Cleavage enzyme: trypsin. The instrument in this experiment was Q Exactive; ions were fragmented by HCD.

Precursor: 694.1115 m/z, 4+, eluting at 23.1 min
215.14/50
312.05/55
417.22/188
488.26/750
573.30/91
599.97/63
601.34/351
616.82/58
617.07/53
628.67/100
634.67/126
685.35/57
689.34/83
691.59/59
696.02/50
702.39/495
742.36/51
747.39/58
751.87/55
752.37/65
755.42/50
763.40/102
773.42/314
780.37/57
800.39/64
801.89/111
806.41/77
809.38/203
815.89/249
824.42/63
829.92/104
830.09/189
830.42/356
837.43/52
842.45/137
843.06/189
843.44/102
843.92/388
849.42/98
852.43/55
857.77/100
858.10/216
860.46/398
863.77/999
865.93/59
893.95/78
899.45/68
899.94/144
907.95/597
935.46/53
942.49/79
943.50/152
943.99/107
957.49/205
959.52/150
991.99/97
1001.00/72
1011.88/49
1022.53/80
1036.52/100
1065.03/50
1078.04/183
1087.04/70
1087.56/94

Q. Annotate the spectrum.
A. 417.22 -> y3 +NQR | 488.26 -> y4 +A | 601.34 -> y5 +L | 702.39 -> y6 +T | 773.42 -> y7 +A | 860.46 -> y8 +S | 959.52 -> y9 +V | 763.40 -> y20^3 | 806.41 -> y21^3 +E | 830.09 -> y22^3 +A | 863.77 -> y23^3 +T | 843.92 -> b15^2 | 907.95 -> b16^2 +Q | 957.49 -> b17^2 +V | 1001.00 -> b18^2 +S | 1036.52 -> b19^2 +A | 1087.04 -> b20^2 +T | 824.42 -> b23^3 +LAN | 755.42 -> y7-H2O | 842.45 -> y8-H2O | 843.44 -> y8-NH3 | 942.49 -> y9-NH3 | 899.45 -> b16-NH3^2 | 991.99 -> b18-H2O^2 | 1078.04 -> b20-H2O^2 | 215.14 -> internal-IT | 830.42 -> y22^3 iso1 | 899.94 -> b16-NH3^2 iso1

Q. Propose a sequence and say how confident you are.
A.
1) AITAEERDEAFRTPVQVSATLANQR, 0.99

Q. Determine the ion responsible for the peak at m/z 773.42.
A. The signal at m/z 773.42 corresponds to y7, namely the last 7 residues (ATLANQR), charge 1+.

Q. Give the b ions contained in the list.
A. b15, b16, b17, b18, b19, b20 and b23.

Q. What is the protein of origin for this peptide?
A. Multimodular transpeptidase-transglycosylase PbpX (pbpX, A0A0H3C6C5), residues 249 to 273.

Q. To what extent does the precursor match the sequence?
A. That is an error of +0.5 ppm, since the calculated m/z is 694.1111.